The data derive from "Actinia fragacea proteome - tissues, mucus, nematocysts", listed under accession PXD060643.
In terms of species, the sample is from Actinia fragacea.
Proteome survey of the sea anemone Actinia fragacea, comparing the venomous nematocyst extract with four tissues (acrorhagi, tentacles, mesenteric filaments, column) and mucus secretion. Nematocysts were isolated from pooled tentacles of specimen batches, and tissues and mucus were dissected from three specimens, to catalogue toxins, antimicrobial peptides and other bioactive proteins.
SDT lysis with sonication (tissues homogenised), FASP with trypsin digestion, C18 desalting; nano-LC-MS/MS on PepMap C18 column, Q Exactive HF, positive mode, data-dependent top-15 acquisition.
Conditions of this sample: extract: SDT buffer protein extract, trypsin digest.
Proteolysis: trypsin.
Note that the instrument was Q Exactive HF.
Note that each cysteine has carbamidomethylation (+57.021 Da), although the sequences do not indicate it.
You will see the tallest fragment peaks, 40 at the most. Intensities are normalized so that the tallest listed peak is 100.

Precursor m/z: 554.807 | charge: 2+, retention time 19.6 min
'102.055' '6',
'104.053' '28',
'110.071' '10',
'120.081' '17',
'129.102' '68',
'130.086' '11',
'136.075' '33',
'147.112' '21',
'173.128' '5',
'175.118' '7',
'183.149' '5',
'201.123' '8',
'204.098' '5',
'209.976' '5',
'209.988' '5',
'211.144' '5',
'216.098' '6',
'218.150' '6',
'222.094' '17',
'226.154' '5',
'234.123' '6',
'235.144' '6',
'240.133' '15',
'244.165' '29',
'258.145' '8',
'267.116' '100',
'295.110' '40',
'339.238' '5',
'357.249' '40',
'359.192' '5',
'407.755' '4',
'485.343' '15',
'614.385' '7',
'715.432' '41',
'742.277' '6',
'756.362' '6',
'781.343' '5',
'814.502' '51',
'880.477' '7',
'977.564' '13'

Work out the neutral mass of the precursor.
1107.599 Da, from (m/z − 1.00728) × 2.

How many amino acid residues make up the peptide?
Number of residues: 9.

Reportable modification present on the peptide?
None.

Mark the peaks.
m/z 147.112: y1 +K
m/z 357.249: y3 +PL
m/z 485.343: y4 +K
m/z 614.385: y5 +E
m/z 715.432: y6 +T
m/z 814.502: y7 +V
m/z 407.755: y7^2+
m/z 977.564: y8 +Y
m/z 295.110: b2 +MY
m/z 129.102: y1-H2O
m/z 130.086: y1-NH3
m/z 339.238: y3-H2O
m/z 267.116: a2
m/z 173.128: internal VT-CO
m/z 183.149: internal PL-CO
m/z 201.123: internal VT
m/z 211.144: internal PL
m/z 226.154: internal KP
m/z 240.133: internal EK-H2O
m/z 258.145: internal EK
m/z 359.192: internal TEK
m/z 102.055: imm E
m/z 104.053: imm M
m/z 136.075: imm Y

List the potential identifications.
MYVTEKPLK
Posterior probability: 99%

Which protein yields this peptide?
Gelsolin-like protein 1 (LOC116300251, A0A6P8IEX9, Actinia tenebrosa), residues 179 to 187.

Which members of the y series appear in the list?
y1, y3, y4, y5, y6, y7 and y8.

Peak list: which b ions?
b2.

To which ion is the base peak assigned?
mz=267.116; ion=a2; description=the first 2 residues (MY), charge 1+, minus CO